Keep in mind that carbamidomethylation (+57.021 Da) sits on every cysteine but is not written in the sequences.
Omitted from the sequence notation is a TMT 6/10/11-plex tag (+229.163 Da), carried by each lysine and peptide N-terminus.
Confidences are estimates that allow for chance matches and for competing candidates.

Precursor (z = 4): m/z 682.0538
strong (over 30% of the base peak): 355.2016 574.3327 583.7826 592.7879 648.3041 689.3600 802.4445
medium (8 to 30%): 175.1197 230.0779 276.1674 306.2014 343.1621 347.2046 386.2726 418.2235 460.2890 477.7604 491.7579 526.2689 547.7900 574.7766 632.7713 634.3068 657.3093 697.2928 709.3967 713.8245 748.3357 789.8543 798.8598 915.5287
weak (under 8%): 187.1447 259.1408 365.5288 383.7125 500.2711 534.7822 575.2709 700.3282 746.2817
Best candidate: RHADGS(ph)FS(ph)DEMSTILDNLATR
Match confidence: probable
Also possible: RHADGS(ph)FSDEMS(ph)TILDNLATR (outside chance)
Chemical formula: C104[13C]4H176N31[15N]O44P2S
Precursor mass error: +1.5 ppm
Explained intensity: 52%
Residues whose order the peaks leave open: H2-D4, S6-E10, M11-T13
Matched peaks under the best match: 175.1197 -> y(1); 276.1674 -> y(2); 347.2046 -> y(3); 460.2890 -> y(4); 574.3327 -> y(5); 689.3600 -> y(6); 802.4445 -> y(7); 915.5287 -> y(8); 386.2726 -> b(1); 709.3967 -> b(4); 355.2016 -> b(4)^2+; 383.7125 -> b(5)^2+; 746.2817 -> b(10)^2+; 259.1408 -> y(2)-NH3; 418.2235 -> b(6)-H3PO4^2+; 491.7579 -> b(7)-H3PO4^2+; 632.7713 -> b(9)-H3PO4^2+; 697.2928 -> b(10)-H3PO4^2+; 230.0779 -> internal DN; 343.1621 -> internal LDN

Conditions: The sample analysed here came from Mus musculus. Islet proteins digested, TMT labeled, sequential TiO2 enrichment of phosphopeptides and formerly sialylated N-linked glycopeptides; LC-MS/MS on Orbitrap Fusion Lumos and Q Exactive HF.